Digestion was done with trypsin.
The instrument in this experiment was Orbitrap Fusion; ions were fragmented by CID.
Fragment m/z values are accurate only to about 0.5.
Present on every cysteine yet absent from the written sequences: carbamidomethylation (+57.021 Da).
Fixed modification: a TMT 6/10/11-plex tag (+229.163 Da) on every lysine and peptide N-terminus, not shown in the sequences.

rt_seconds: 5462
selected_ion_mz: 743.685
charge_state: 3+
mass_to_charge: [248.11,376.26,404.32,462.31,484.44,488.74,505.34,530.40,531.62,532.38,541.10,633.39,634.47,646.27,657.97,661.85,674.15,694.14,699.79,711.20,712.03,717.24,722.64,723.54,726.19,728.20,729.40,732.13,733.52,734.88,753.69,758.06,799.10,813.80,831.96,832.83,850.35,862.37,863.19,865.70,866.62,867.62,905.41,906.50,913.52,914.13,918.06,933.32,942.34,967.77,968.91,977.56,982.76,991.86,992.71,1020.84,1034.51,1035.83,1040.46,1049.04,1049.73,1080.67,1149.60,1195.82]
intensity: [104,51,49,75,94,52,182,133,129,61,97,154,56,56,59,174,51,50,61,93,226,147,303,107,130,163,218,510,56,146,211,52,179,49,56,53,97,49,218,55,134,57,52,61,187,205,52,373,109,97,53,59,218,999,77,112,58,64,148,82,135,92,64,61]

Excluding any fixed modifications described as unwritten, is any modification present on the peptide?
Modifications to report: none.

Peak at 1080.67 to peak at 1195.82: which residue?
The residue matching the gap of 115.15 is aspartate (D), residue mass 115.03.

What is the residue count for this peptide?
A total of 18 residues.

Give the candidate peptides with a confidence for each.
1. MTPSGYTLDQCIQTGVDN 99%

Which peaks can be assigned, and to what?
248.11	y2
404.32	y4
462.31	b2
484.44	b7++
505.34	y5
633.39	y6
634.47	y6 iso1
646.27	b4
729.40	y7-NH3
733.52	b11-H2O++
799.10	b12++
863.19	b13++
866.62	b6
867.62	b6 iso1
906.50	y8
913.52	b14++
933.32	b15-H2O++
942.34	b15++
967.77	b7
968.91	b7 iso1
982.76	b16-H2O++
991.86	b16++
1034.51	y9
1049.04	b17++
1080.67	b8
1149.60	y10
1195.82	b9

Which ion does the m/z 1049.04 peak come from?
m/z 1049.04 is due to b17++, that is, the first 17 residues (MTPSGYTLDQCIQTGVD), charge 2+.

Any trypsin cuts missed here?
No missed sites.

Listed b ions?
b2, b4, b6, b7, b8, b9, b12, b13, b14, b15, b16 and b17.